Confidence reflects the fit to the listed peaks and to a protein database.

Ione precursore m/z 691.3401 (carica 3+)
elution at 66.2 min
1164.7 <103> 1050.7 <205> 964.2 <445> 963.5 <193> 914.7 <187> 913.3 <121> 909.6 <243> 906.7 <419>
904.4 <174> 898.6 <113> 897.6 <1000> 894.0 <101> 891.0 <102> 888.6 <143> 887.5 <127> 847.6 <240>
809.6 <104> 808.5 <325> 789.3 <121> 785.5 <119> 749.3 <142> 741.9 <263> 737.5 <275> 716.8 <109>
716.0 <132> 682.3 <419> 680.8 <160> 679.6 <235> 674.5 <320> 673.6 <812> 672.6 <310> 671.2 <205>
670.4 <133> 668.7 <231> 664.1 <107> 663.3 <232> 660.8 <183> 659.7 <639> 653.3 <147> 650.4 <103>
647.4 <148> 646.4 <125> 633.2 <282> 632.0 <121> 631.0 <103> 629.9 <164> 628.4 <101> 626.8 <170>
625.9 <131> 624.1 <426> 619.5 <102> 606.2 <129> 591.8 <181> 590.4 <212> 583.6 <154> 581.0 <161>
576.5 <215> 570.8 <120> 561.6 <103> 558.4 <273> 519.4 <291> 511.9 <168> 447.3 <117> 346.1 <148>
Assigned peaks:
  511.9 y10^2
  519.4 y5
  576.5 b5 or y11^2
  590.4 y6
  624.1 b11-18^2
  659.7 b12-18^2
  737.5 y7
  741.9 b13^2
  749.3 y14^2
  808.5 y8
  809.6 y8 iso1
  847.6 b16-18^2
  897.6 y17-18^2
  906.7 y17^2
  909.6 y9
  913.3 b17^2
Assignment: FIDSLSEEELTAM[Oxidation]AGTLTK, 0.99
Modifications: oxidation on M13
Molecular formula: C89H146N20O34S
Calculated monoisotopic mass: 2071.0031 Da
Precursor error: -2.2 ppm
Cleavages seen: 9 of 18
Protein match: Leucyl aminopeptidase (Aminopeptidase T) (SAMN02745229_00281, A0A1M5QEV9)
Position in protein: 209-227
Observed mass: 2070.998 Da
Order taken from the database: F1-I2, D3-L5, S6-E9, G15-L17, T18-K19

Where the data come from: Seven gut bacterial species were grown in YCFA medium with wheat straw fiber or fructose as single cultures, pairwise cultures and four-member consortia to test how community partners reshape each species' proteome. Cell pellets and culture supernatants were profiled by GeLC-MS/MS or fractionated shotgun proteomics. The protein sample was treated with trypsin for digestion. Fragment ions were generated by CID. Low-resolution MS/MS; allow 0.5 m/z on fragment masses.